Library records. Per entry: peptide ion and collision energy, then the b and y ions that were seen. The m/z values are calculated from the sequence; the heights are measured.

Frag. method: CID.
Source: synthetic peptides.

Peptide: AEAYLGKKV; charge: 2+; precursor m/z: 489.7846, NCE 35
201.087 ... 40 <b2>
216.152 ... 1 <y4 2+>
246.181 ... 14 <y2>
272.124 ... 24 <b3>
354.226 ... 4 <y6 2+>
367.198 ... 1 <b7 2+>
374.276 ... 5 <y3>
389.745 ... 100 <y7 2+>
431.245 ... 56 <b8 2+>
431.298 ... 56 <y4>
435.187 ... 13 <b4>
454.266 ... 17 <y8 2+>
544.382 ... 39 <y5>
548.271 ... 11 <b5>
605.293 ... 3 <b6>
707.445 ... 32 <y6>
733.388 ... 6 <b7>
778.482 ... 53 <y7>
861.483 ... 8 <b8>
907.525 ... 1 <y8>

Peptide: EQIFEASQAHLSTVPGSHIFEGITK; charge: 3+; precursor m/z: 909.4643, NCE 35
258.108 ... 2 <b2>
361.245 ... 1 <y3>
371.193 ... 4 <b3>
404.234 ... 1 <y7 2+>
418.266 ... 6 <y4>
472.764 ... 3 <y8 2+>
516.280 ... 1 <y9 2+>
518.261 ... 3 <b4>
544.790 ... 2 <y10 2+>
547.309 ... 3 <y5>
571.267 ... 2 <b10 2+>
593.317 ... 100 <y11 2+>
627.809 ... 2 <b11 2+>
647.304 ... 5 <b5>
671.325 ... 3 <b12 2+>
693.375 ... 2 <y13 2+>
694.377 ... 20 <y6>
718.341 ... 4 <b6>
721.849 ... 5 <b13 2+>
771.383 ... 7 <b14 2+>
793.433 ... 9 <y15 2+>
805.373 ... 3 <b7>
807.461 ... 10 <y7>
819.910 ... 1 <b15 2+>
848.420 ... 1 <b16 2+>
861.962 ... 7 <y16 2+>
891.936 ... 33 <b17 2+>
897.481 ... 1 <y17 2+>
933.431 ... 1 <b8>
944.520 ... 5 <y8>
960.466 ... 4 <b18 2+>
961.510 ... 11 <y18 2+>
1004.468 ... 2 <b9>
1017.008 ... 3 <b19 2+>
1031.552 ... 7 <y9>
1088.573 ... 6 <y10>
1090.542 ... 4 <b20 2+>
1141.527 ... 4 <b10>
1155.063 ... 3 <b21 2+>
1185.626 ... 82 <y11>
1240.116 ... 5 <b23 2+>
1254.611 ... 4 <b11>
1284.695 ... 4 <y12>
1290.640 ... 4 <b24 2+>
1341.643 ... 1 <b12>
1385.742 ... 2 <y13>
1442.691 ... 2 <b13>
1472.774 ... 3 <y14>
1541.759 ... 11 <b14>
1585.858 ... 1 <y15>
1722.917 ... 1 <y16>

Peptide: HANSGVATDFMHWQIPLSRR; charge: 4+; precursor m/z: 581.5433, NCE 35
166.114 ... 1 <y2 2+>
175.119 ... 3 <y1>
205.593 ... 1 <b4 2+>
209.103 ... 20 <b2>
210.134 ... 2 <y5 3+>
234.104 ... 3 <b5 2+>
266.172 ... 2 <y4 2+>
283.638 ... 7 <b6 2+>
290.515 ... 1 <y7 3+>
314.698 ... 24 <y5 2+>
319.156 ... 9 <b7 2+>
323.146 ... 8 <b3>
331.220 ... 6 <y2>
352.542 ... 2 <y8 3+>
369.680 ... 8 <b8 2+>
371.240 ... 9 <y6 2+>
398.228 ... 38 <y9 3+>
410.178 ... 6 <b4>
418.252 ... 20 <y3>
423.521 ... 14 <b12 3+>
427.194 ... 13 <b9 2+>
435.269 ... 13 <y7 2+>
441.908 ... 10 <y10 3+>
467.200 ... 55 <b5>
485.547 ... 15 <b13 3+>
531.336 ... 17 <y4>
562.956 ... 64 <y13 3+>
566.248 ... 100 <b11 2+>
566.268 ... 100 <b6>
586.635 ... 3 <y14 3+>
596.839 ... 42 <y9 2+>
628.389 ... 37 <y5>
635.974 ... 6 <b17 3+>
637.305 ... 32 <b7>
638.665 ... 31 <y16 3+>
662.359 ... 67 <y10 2+>
664.984 ... 6 <b18 3+>
667.676 ... 38 <y17 3+>
705.690 ... 37 <y18 3+>
727.817 ... 16 <b13 2+>
738.353 ... 32 <b8>
741.473 ... 13 <y6>
791.846 ... 12 <b14 2+>
853.380 ... 25 <b9>
869.532 ... 3 <y7>
896.915 ... 3 <b16 2+>
928.983 ... 7 <y15 2+>
953.457 ... 4 <b17 2+>
996.973 ... 2 <b18 2+>
1000.448 ... 8 <b10>
1055.611 ... 2 <y8>
1075.023 ... 1 <b19 2+>
1131.489 ... 3 <b11>
1268.548 ... 1 <b12>

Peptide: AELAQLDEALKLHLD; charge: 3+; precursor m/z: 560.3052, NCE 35
201.087 ... 15 <b2>
247.129 ... 2 <y2>
249.140 ... 1 <y4 2+>
313.187 ... 2 <y5 2+>
314.171 ... 9 <b3>
384.188 ... 1 <y3>
385.208 ... 5 <b4>
405.248 ... 2 <y7 2+>
469.769 ... 4 <y8 2+>
497.272 ... 2 <y4>
513.267 ... 4 <b5>
527.282 ... 8 <y9 2+>
583.824 ... 14 <y10 2+>
625.367 ... 2 <y5>
626.351 ... 3 <b6>
647.854 ... 18 <y11 2+>
648.364 ... 19 <b12 2+>
683.372 ... 52 <y12 2+>
716.893 ... 4 <b13 2+>
738.451 ... 2 <y6>
739.914 ... 100 <y13 2+>
773.435 ... 12 <b14 2+>
804.436 ... 4 <y14 2+>
809.488 ... 1 <y7>
870.420 ... 1 <b8>
938.531 ... 1 <y8>
941.457 ... 1 <b9>
1053.557 ... 1 <y9>
1054.542 ... 1 <b10>
1166.642 ... 1 <y10>
1294.700 ... 1 <y11>

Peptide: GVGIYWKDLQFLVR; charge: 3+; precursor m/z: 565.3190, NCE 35
175.119 ... 1 <y1>
214.119 ... 3 <b3>
267.674 ... 1 <y4 2+>
274.187 ... 2 <y2>
327.203 ... 9 <b4>
331.703 ... 1 <y5 2+>
387.271 ... 3 <y3>
388.245 ... 2 <y6 2+>
402.724 ... 1 <b7 2+>
445.758 ... 1 <y7 2+>
460.237 ... 1 <b8 2+>
490.266 ... 5 <b5>
509.806 ... 3 <y8 2+>
516.779 ... 5 <b9 2+>
534.340 ... 12 <y4>
580.809 ... 6 <b10 2+>
602.846 ... 22 <y9 2+>
654.343 ... 3 <b11 2+>
662.398 ... 6 <y5>
676.345 ... 4 <b6>
684.377 ... 100 <y10 2+>
710.885 ... 2 <b12 2+>
740.919 ... 3 <y11 2+>
760.419 ... 4 <b13 2+>
769.430 ... 91 <y12 2+>
775.482 ... 1 <y6>
804.440 ... 1 <b7>
890.509 ... 1 <y7>
919.467 ... 1 <b8>
1018.604 ... 1 <y8>
1032.551 ... 2 <b9>
1160.610 ... 1 <b10>

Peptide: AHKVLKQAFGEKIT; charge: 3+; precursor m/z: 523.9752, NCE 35
169.103 ... 1 <b3 2+>
181.126 ... 2 <y3 2+>
209.103 ... 26 <b2>
233.150 ... 4 <y2>
274.158 ... 1 <y5 2+>
275.179 ... 1 <b5 2+>
337.198 ... 5 <b3>
339.227 ... 10 <b6 2+>
347.692 ... 2 <y6 2+>
361.245 ... 2 <y3>
383.211 ... 1 <y7 2+>
403.256 ... 15 <b7 2+>
436.267 ... 11 <b4>
438.774 ... 23 <b8 2+>
447.240 ... 3 <y8 2+>
490.287 ... 6 <y4>
511.287 ... 6 <y9 2+>
512.309 ... 57 <b9 2+>
540.819 ... 2 <b10 2+>
547.309 ... 12 <y5>
549.351 ... 12 <b5>
567.830 ... 7 <y10 2+>
605.341 ... 15 <b11 2+>
617.364 ... 32 <y11 2+>
669.388 ... 49 <b12 2+>
677.446 ... 8 <b6>
681.411 ... 100 <y12 2+>
694.377 ... 14 <y6>
725.930 ... 43 <b13 2+>
749.941 ... 1 <y13 2+>
765.414 ... 11 <y7>
805.504 ... 1 <b7>
876.541 ... 3 <b8>
893.473 ... 2 <y8>
1021.568 ... 1 <y9>
1023.610 ... 1 <b9>
1080.631 ... 1 <b10>
1134.652 ... 1 <y10>
1209.674 ... 1 <b11>

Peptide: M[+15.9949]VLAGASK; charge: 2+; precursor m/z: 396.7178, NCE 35
147.113 ... 2 <y1>
217.124 ... 1 <y5 2+>
234.145 ... 4 <y2>
247.111 ... 27 <b2>
273.666 ... 2 <y6 2+>
305.182 ... 3 <y3>
323.200 ... 1 <y7 2+>
360.195 ... 23 <b3>
362.203 ... 16 <y4>
431.232 ... 4 <b4>
433.241 ... 38 <y5>
488.254 ... 1 <b5>
546.325 ... 100 <y6>
559.291 ... 2 <b6>
645.393 ... 6 <y7>
646.323 ... 4 <b7>

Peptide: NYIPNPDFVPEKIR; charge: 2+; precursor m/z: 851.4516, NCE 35
278.114 ... 7 <b2>
288.203 ... 1 <y2>
391.198 ... 29 <b3>
416.298 ... 2 <y3>
444.769 ... 1 <y7 2+>
488.250 ... 1 <b4>
502.282 ... 1 <y8 2+>
545.341 ... 1 <y4>
550.809 ... 22 <y9 2+>
602.293 ... 1 <b5>
607.830 ... 5 <y10 2+>
642.393 ... 27 <y5>
656.356 ... 73 <y11 2+>
699.346 ... 1 <b6>
712.898 ... 30 <y12 2+>
741.462 ... 6 <y6>
764.396 ... 1 <b13 2+>
794.430 ... 3 <y13 2+>
814.373 ... 4 <b7>
888.530 ... 15 <y7>
961.441 ... 1 <b8>
1003.557 ... 2 <y8>
1060.510 ... 4 <b9>
1100.610 ... 35 <y9>
1157.563 ... 1 <b10>
1214.653 ... 4 <y10>
1286.605 ... 1 <b11>
1311.706 ... 100 <y11>
1414.700 ... 1 <b12>
1424.790 ... 2 <y12>
1527.784 ... 1 <b13>
1587.853 ... 1 <y13>

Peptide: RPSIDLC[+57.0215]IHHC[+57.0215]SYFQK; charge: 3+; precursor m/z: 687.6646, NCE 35
254.161 ... 5 <b2>
275.171 ... 5 <y2>
285.156 ... 1 <b5 2+>
293.155 ... 1 <y4 2+>
341.193 ... 3 <b3>
421.713 ... 2 <b7 2+>
422.240 ... 6 <y3>
454.277 ... 5 <b4>
478.255 ... 2 <b8 2+>
485.216 ... 32 <y7 2+>
546.785 ... 34 <b9 2+>
553.745 ... 12 <y8 2+>
569.304 ... 55 <b5>
585.303 ... 7 <y4>
610.287 ... 13 <y9 2+>
615.314 ... 29 <b10 2+>
672.335 ... 19 <y5>
682.388 ... 10 <b6>
695.329 ... 12 <b11 2+>
738.845 ... 13 <b12 2+>
746.845 ... 74 <y11 2+>
804.358 ... 2 <y12 2+>
820.377 ... 42 <b13 2+>
832.366 ... 31 <y6>
842.419 ... 16 <b7>
860.900 ... 3 <y13 2+>
893.911 ... 77 <b14 2+>
904.416 ... 9 <y14 2+>
952.943 ... 19 <y15 2+>
955.503 ... 39 <b8>
957.941 ... 100 <b15 2+>
969.425 ... 41 <y7>
1092.562 ... 31 <b9>
1106.484 ... 10 <y8>
1219.568 ... 2 <y9>
1229.621 ... 12 <b10>
1492.682 ... 1 <y11>
1607.709 ... 1 <y12>